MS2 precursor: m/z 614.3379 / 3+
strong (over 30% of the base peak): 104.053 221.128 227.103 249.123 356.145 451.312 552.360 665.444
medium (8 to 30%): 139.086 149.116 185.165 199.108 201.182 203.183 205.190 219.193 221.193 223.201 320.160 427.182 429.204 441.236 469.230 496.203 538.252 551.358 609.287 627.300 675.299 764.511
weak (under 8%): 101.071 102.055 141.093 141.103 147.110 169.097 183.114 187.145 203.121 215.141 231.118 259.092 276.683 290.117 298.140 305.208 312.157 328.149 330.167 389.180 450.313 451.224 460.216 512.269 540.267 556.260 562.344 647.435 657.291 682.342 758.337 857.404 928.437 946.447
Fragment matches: [(451.312, "y1 +K[iTRAQ8plex]"), (552.360, "y2 +T"), (276.683, "y2++"), (665.444, "y3 +L"), (764.511, "y4 +V"), (249.123, "b2 +TF"), (320.160, "b3 +A"), (675.299, "b6 +PEE"), (946.447, "b9 +ISA"), (647.435, "y3-H2O"), (657.291, "b6-H2O"), (857.404, "b8-H2O"), (928.437, "b9-H2O"), (221.128, "a2"), (141.103, "internal AP-CO"), (169.097, "internal AP"), (199.108, "internal PE-CO"), (227.103, "internal PE"), (259.092, "internal EE"), (298.140, "internal APE"), (356.145, "internal PEE"), (389.180, "internal SAMV"), (427.182, "internal APEE"), (556.260, "internal PEEIS"), (102.055, "imm(E)"), (104.053, "imm(M)"), (305.208, "intact tag")]
Call: TFAPEEISAMVLTK[iTRAQ8plex]
Match confidence: 99%
Precursor mass error: -2.2 ppm
Intensity explained: 65%
Cleavages seen: 8 of 13
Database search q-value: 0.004
From protein: Endoplasmic reticulum chaperone BIP (HSPA5, A0A8C2RB60)
Position in protein: 140-153
Taxon: Capra hircus
Precursor neutral mass: 1839.992 Da
Residues the ladder does not order: T1-F2, P4-E6, I7-A9

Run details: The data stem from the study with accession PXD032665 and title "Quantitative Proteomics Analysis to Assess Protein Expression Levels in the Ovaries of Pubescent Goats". Organism of origin: Capra hircus. Conditions of this sample: strain: Anhui white goat; material: ovary; itraq mix: prepubertal and pubertal ovaries. Proteins were proteolysed with trypsin. The instrument used was Q Exactive HF.